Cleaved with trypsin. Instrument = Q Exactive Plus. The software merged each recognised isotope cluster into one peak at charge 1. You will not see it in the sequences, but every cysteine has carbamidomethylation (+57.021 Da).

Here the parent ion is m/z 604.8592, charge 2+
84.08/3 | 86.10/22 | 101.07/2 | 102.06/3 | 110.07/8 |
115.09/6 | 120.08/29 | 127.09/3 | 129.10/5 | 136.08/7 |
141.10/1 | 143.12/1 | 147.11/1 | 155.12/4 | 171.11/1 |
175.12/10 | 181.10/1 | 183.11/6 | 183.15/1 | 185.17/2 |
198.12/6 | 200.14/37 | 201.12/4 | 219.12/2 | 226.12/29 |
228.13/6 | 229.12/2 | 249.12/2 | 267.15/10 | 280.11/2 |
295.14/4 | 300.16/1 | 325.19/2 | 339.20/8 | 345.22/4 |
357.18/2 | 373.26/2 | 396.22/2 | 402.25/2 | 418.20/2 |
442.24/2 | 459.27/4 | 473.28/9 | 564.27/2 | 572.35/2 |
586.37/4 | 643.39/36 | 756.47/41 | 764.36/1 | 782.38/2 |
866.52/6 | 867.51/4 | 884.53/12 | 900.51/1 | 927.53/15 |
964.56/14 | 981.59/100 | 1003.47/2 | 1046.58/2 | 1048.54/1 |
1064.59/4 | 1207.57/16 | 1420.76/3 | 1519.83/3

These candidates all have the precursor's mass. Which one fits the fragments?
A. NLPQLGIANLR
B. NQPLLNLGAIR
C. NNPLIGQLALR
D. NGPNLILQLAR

A, namely NLPQLGIANLR. Totals of matched b and y ions: 10 for A, 3 for B, 1 for C and 1 for D.

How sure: 0.99
Assignments: 175.12 y1+, 402.25 y3+, 473.28 y4+, 586.37 y5+, 643.39 y6+, 756.47 y7+, 884.53 y8+, 981.59 y9+, 228.13 b2+, 325.19 b3+, 867.51 y8-NH3+, 964.56 y9-NH3+, 200.14 a2+, 143.12 int LG-CO, 171.11 int LG, 198.12 int PQ-CO, 226.12 int PQ, 339.20 int LPQ, 396.22 int PQLG, 86.10 immonium L/I, 101.07 immonium Q